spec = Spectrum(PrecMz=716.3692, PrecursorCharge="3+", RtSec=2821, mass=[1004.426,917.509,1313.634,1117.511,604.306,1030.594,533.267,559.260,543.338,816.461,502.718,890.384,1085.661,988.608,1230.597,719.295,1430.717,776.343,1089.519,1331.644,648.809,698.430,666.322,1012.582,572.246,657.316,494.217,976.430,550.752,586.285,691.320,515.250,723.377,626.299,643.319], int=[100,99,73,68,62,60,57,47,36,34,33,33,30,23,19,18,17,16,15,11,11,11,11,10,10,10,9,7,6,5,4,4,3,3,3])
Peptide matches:
* HLSDPFGNNLLTVIAGTAER + a sodium ion in place of a proton (+21.982 Da) (site open), 90%
Matched peaks: 533.27 = y5, 604.31 = y6, 816.46 = y8, 917.51 = y9, 1030.59 = y10, 572.25 = b5, 776.34 = b7, 890.38 = b8, 1004.43 = b9, 502.72 = b9++, 1117.51 = b10, 559.26 = b10++, 1230.60 = b11, 1331.64 = b12, 666.32 = b12++, 1430.72 = b13, 1012.58 = y10-H2O, 550.75 = b10-NH3++, 1313.63 = b12-H2O, 657.32 = b12-H2O++, 976.43 = a9, 1089.52 = a10

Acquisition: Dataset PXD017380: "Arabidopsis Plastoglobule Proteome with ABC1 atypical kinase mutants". Material from Arabidopsis thaliana was analysed. Recorded for this sample: strain: Col-0; time: 2.5 weeks growth; medium: soil, 16 hour photoperiod. Proteins were proteolysed with trypsin. Instrument used: Q Exactive.